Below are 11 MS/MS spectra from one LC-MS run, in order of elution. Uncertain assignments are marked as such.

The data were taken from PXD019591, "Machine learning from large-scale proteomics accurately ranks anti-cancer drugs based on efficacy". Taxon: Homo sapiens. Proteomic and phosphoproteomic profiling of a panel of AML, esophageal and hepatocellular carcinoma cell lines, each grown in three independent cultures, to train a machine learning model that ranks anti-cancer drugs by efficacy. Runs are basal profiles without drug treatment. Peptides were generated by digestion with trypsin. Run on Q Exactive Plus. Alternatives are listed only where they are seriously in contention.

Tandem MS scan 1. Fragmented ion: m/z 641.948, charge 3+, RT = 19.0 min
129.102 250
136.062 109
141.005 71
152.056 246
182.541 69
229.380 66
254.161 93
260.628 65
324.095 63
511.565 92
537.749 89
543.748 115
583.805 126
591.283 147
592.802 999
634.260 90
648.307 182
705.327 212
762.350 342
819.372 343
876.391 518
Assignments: 876.391 -> y12, 819.372 -> y11, 762.350 -> y10, 705.327 -> y9, 648.307 -> y8, 591.283 -> y7, 537.749 -> y14^2
Sequence: KQSAGPNS(+79.97)PTGGGGGGGSGGTR
Reliability: likely
Close rivals: KQS(+79.97)AGPNSPTGGGGGGGSGGTR - unlikely
The site of the modification is ambiguous.
Taxon: Homo sapiens
Observed mass: 1922.822 Da

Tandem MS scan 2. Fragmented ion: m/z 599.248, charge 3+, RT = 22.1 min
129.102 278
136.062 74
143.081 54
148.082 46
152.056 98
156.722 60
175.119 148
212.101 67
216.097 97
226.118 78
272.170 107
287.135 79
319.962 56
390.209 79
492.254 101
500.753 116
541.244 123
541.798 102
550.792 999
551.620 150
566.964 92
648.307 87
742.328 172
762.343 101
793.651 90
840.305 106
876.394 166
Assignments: 876.394 -> y12, 175.119 -> y1, 762.343 -> y10, 216.097 -> b2, 648.307 -> y8, 287.135 -> b3, 390.209 -> y4, 226.118 -> int(AGP)
Sequence: QSAGPNS(+79.97)PTGGGGGGGSGGTR
Reliability: probable
Close rivals: none
Taxon: Homo sapiens
Observed mass: 1794.722 Da

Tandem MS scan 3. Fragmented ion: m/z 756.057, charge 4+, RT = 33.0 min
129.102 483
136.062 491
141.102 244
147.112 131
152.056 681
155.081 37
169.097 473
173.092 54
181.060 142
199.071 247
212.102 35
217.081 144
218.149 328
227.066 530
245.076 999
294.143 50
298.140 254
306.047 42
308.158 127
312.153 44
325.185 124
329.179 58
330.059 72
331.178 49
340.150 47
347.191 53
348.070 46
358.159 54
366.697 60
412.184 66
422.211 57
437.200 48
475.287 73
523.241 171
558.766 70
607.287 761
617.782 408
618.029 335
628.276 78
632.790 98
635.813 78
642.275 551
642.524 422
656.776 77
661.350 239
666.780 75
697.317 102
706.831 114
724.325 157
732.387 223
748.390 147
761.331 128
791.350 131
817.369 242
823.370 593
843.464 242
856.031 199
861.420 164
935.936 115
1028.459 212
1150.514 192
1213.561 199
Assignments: 245.076 -> b2, 607.287 -> y12-98^2, 227.066 -> b2-18, 129.102 -> y1-18, 218.149 -> y2, 298.140 -> int(PAE), 661.350 -> y6, 732.387 -> y7, 1213.561 -> y12-98, 523.241 -> y10-98^2, 217.081 -> a2, 147.112 -> y1, 475.287 -> y4, 558.766 -> y11-98^2, 412.184 -> int(PAEN), 366.697 -> y7^2, 329.179 -> y3-18, 422.211 -> y8-18^2, 358.159 -> b3, 347.191 -> y3, 331.178 -> y6^2, 437.200 -> b4-18, 340.150 -> b3-18
Sequence: EDLPAENGETKTEES(+79.97)PAS(+79.97)DEAGEKEAK
Reliability: likely
Close rivals: EDLPAENGET(+79.97)KTEESPAS(+79.97)DEAGEKEAK - unlikely; EDLPAENGETKT(+79.97)EESPAS(+79.97)DEAGEKEAK - unlikely
The site of the modification is ambiguous.
Taxon: Homo sapiens
Observed mass: 3020.199 Da

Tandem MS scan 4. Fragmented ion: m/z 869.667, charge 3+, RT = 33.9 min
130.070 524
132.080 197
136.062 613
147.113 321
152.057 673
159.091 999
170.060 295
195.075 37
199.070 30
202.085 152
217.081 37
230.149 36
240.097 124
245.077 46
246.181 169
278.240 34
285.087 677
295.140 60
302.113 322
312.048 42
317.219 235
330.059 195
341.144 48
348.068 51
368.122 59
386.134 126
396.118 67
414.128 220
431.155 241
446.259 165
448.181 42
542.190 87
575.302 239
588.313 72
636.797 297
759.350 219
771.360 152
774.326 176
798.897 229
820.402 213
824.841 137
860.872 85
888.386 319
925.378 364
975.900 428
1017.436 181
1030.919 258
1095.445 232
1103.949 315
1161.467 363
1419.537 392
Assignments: 159.091 -> imm(W), 975.900 -> y18-98^2, 1419.537 -> y13-98, 925.378 -> y17-98^2, 302.113 -> b2, 147.113 -> y1, 888.386 -> y8-98, 431.155 -> b3, 575.302 -> y5, 317.219 -> y3, 759.350 -> y7-98, 1017.436 -> y9-98, 774.326 -> y14-98^2, 246.181 -> y2, 446.259 -> y4, 824.841 -> y15-98^2, 542.190 -> b4-17, 245.077 -> int(DE), 217.081 -> int(DE-28), 230.149 -> int(TK)
Sequence: WDEQTSNTKGDDDEES(+79.97)DEEAVK
Reliability: confident
Close rivals: none
Taxon: Homo sapiens
Observed mass: 2605.979 Da

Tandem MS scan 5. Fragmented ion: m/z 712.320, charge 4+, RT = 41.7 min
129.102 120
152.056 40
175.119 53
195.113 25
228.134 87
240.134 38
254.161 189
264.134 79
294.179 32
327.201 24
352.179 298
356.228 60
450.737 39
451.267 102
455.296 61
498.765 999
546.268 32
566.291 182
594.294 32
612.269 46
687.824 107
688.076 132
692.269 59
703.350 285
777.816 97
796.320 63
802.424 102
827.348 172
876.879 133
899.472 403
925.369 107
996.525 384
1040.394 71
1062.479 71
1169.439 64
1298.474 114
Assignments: 498.765 -> y8^2, 899.472 -> y7, 996.525 -> y8, 352.179 -> y5^2, 703.350 -> y5, 254.161 -> b2, 566.291 -> y4, 827.348 -> b15-98^2, 876.879 -> b16-98^2, 688.076 -> precursor-98^4 13C, 1298.474 -> b11-98, 925.369 -> b8-98, 687.824 -> precursor-98^4, 802.424 -> y6, 451.267 -> y3, 777.816 -> b14-98^2, 228.134 -> int(GAV), 1040.394 -> b9-98, 1169.439 -> b10-98, 796.320 -> b7-98, 356.228 -> int(KGAV), 175.119 -> y1, 612.269 -> b5, 546.268 -> int(PPVHD), 294.179 -> int(VPP), 195.113 -> int(PP), 327.201 -> int(GAVV)
Sequence: RPNEDS(+79.97)DEDEEKGAVVPPVHDIYR
Reliability: confident
Close rivals: none
Taxon: Homo sapiens
Observed mass: 2845.251 Da

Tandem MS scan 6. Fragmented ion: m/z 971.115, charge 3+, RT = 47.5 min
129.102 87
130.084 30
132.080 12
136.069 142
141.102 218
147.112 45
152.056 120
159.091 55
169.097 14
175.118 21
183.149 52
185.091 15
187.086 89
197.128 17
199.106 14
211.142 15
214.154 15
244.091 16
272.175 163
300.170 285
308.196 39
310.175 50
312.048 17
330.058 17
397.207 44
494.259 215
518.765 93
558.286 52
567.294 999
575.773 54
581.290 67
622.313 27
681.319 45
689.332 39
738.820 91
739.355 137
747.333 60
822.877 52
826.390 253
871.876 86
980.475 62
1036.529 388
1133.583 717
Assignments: 567.294 -> y11^2, 1133.583 -> y11, 1036.529 -> y10, 300.170 -> b2, 826.390 -> y8, 494.259 -> y4, 272.175 -> a2, 739.355 -> y7, 518.765 -> y10^2, 738.820 -> b12^2, 129.102 -> y1-18, 581.290 -> y5, 980.475 -> b8, 159.091 -> imm(W), 575.773 -> b10-98^2, 183.149 -> int(PL-28), 558.286 -> y11-18^2, 310.175 -> y2, 147.112 -> y1, 397.207 -> y3, 308.196 -> int(PPL), 130.084 -> y1-17, 244.091 -> int(DQ), 185.091 -> int(SP), 211.142 -> int(PL), 199.106 -> y3^2
Sequence: LWYTAAHHTS(+79.97)LDQSSPPLSGTSPSYK
Reliability: likely
Close rivals: LWYTAAHHT(+79.97)SLDQSSPPLSGTSPSYK - unlikely; LWYTAAHHTSLDQSS(+79.97)PPLSGTSPSYK - unlikely
The site of the modification is ambiguous.
Taxon: Homo sapiens
Observed mass: 2910.323 Da

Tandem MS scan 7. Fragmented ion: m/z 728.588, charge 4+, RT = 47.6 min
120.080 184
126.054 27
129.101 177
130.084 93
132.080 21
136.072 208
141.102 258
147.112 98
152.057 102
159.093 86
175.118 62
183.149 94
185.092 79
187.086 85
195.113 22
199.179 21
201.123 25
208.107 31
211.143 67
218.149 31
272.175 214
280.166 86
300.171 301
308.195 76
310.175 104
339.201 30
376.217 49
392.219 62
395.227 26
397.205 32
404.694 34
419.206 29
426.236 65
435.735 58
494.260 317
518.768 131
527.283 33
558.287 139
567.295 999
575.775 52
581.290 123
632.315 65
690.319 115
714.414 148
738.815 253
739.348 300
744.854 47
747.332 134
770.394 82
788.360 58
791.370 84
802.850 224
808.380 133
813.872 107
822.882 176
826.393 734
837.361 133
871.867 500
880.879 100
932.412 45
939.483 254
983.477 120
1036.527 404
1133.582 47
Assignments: 567.295 -> y11^2, 826.393 -> y8, 1036.527 -> y10, 494.260 -> y4, 300.171 -> b2, 939.483 -> y9, 738.815 -> b12^2, 802.850 -> b13^2, 272.175 -> a2, 129.101 -> y1-18, 558.287 -> y11-18^2, 808.380 -> y8-18, 837.361 -> b14-18^2, 518.768 -> y10^2, 581.290 -> y5, 690.319 -> y19^3, 310.175 -> y2, 880.879 -> b15-18^2, 147.112 -> y1, 183.149 -> int(PL-28), 159.093 -> imm(W), 185.092 -> int(SP), 308.195 -> int(PPL), 211.143 -> int(PL), 632.315 -> b11-98^2, 575.775 -> b10-98^2, 1133.582 -> y11, 404.694 -> y8-18^2, 397.205 -> y3, 395.227 -> int(SPPL), 201.123 -> int(LS), 195.113 -> int(PP)
Sequence: LWYTAAHHTS(+79.97)LDQSSPPLSGTSPSYK
Reliability: unlikely
Close rivals: LWYT(+79.97)AAHHTSLDQSSPPLSGTSPSYK - unlikely; LWYTAAHHT(+79.97)SLDQSSPPLSGTSPSYK - unlikely
The site of the modification is ambiguous.
Taxon: Homo sapiens
Observed mass: 2910.323 Da

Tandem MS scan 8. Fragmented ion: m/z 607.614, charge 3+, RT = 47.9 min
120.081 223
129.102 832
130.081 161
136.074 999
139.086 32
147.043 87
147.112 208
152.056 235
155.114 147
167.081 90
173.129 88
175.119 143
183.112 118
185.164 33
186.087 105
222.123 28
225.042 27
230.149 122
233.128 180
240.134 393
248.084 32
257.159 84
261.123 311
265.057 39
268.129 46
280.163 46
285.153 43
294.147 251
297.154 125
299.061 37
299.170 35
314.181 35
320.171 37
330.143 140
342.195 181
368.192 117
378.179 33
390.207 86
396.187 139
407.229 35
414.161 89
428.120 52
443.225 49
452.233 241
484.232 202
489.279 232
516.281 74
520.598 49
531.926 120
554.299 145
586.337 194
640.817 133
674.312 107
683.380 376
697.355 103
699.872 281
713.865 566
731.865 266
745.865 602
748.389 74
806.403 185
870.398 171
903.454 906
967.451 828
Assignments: 136.074 -> imm(Y), 903.454 -> y9-64, 129.102 -> y1-18, 967.451 -> y9, 261.123 -> b2, 731.865 -> y14-98^2, 294.147 -> y2, 452.233 -> y9-64^2, 120.081 -> imm(F), 147.112 -> y1, 484.232 -> y9^2, 806.403 -> y8-64, 233.128 -> a2, 870.398 -> y8, 554.299 -> y4, 330.143 -> b3-98, 640.817 -> y12^2, 230.149 -> y2-64, 697.355 -> y13^2, 414.161 -> int(PGGSD), 390.207 -> y3-17, 428.120 -> b3, 443.225 -> b4-98, 407.229 -> y3, 299.170 -> int(LGQ), 314.181 -> int(GQK)
Sequence: YPS(+79.97)LGQKPGGSDFLM(+15.99)K
Reliability: confident
Close rivals: none
Taxon: Homo sapiens
Observed mass: 1819.820 Da

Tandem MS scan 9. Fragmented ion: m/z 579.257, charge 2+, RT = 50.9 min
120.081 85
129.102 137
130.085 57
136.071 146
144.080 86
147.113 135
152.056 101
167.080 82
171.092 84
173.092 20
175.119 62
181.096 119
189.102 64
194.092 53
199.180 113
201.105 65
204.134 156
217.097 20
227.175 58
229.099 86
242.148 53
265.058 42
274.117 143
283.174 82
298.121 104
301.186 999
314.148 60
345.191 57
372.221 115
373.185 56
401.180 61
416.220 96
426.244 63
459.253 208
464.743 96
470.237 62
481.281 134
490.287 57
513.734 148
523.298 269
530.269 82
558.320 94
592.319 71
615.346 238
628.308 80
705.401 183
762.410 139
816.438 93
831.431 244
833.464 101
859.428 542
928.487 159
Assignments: 301.186 -> y3, 831.431 -> y9-98, 615.346 -> y7, 459.253 -> y5, 928.487 -> y10-98, 204.134 -> y2, 513.734 -> y10^2, 762.410 -> y8, 129.102 -> y1-18, 147.113 -> y1, 372.221 -> y4, 298.121 -> b3-98, 416.220 -> y9-98^2, 464.743 -> y10-98^2, 558.320 -> y6, 229.099 -> b2, 120.081 -> imm(F), 530.269 -> precursor-98^2, 283.174 -> y3-18, 201.105 -> a2, 130.085 -> y1-17, 265.058 -> int(PS(+79.97))
Sequence: MPS(+79.97)FGVSAPGK
Reliability: confident
Close rivals: none
Taxon: Homo sapiens
Observed mass: 1156.499 Da

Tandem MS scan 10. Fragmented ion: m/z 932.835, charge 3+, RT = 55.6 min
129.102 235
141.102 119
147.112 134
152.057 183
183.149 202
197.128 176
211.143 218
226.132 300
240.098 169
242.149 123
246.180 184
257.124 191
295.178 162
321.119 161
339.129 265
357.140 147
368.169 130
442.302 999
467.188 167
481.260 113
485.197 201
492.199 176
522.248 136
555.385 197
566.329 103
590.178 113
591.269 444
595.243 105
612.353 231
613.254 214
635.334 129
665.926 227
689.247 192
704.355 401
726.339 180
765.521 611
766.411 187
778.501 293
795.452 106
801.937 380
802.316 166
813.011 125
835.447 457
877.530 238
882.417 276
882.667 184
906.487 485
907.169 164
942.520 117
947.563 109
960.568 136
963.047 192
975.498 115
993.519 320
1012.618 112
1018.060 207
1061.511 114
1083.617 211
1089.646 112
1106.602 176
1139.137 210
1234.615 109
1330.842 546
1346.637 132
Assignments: 442.302 -> y4, 765.521 -> y7, 1330.842 -> y12, 778.501 -> y14^2, 129.102 -> y1-18, 665.926 -> y12^2, 613.254 -> b6-18, 1083.617 -> y19^2, 1139.137 -> y20-17^2, 1018.060 -> y18-18^2, 485.197 -> b5-18, 555.385 -> y5, 963.047 -> y17^2, 246.180 -> y2, 726.339 -> b7-18, 357.140 -> b4-18, 147.112 -> y1, 813.011 -> y15-98^2, 566.329 -> int(PLVQQ)
Sequence: EGSTQQLQTTS(+79.97)PKPLVQQPILPVVK
Reliability: probable
Close rivals: none
Taxon: Homo sapiens
Observed mass: 2795.483 Da

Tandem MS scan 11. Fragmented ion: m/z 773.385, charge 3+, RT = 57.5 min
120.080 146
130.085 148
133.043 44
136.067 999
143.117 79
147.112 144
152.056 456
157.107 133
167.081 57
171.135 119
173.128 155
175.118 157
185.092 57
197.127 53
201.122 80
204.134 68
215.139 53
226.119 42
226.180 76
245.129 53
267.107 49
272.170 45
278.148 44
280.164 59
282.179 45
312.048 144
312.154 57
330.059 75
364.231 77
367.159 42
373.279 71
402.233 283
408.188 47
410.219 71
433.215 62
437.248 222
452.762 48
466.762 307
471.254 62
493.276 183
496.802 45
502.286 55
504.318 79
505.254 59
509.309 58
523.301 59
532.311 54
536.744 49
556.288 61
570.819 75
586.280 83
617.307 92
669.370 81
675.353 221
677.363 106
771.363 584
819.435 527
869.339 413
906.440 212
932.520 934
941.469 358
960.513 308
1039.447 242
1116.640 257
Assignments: 932.520 -> b9, 771.363 -> y8-98, 819.435 -> b8, 869.339 -> y8, 941.469 -> y10-98, 466.762 -> b9^2, 402.233 -> y4, 1116.640 -> b11, 1039.447 -> y10, 493.276 -> b4, 130.085 -> y1-17, 147.112 -> y1, 677.363 -> b6, 586.280 -> y6-98, 364.231 -> b3, 410.219 -> b8^2, 204.134 -> y2, 471.254 -> y5-98, 523.301 -> b10^2, 167.081 -> int(PS-18), 185.092 -> int(PS), 267.107 -> int(HE)
Sequence: LIHEPSAALLAYGIGQDS(+79.97)PTGK
Reliability: confident
Close rivals: none
Taxon: Homo sapiens
Observed mass: 2317.133 Da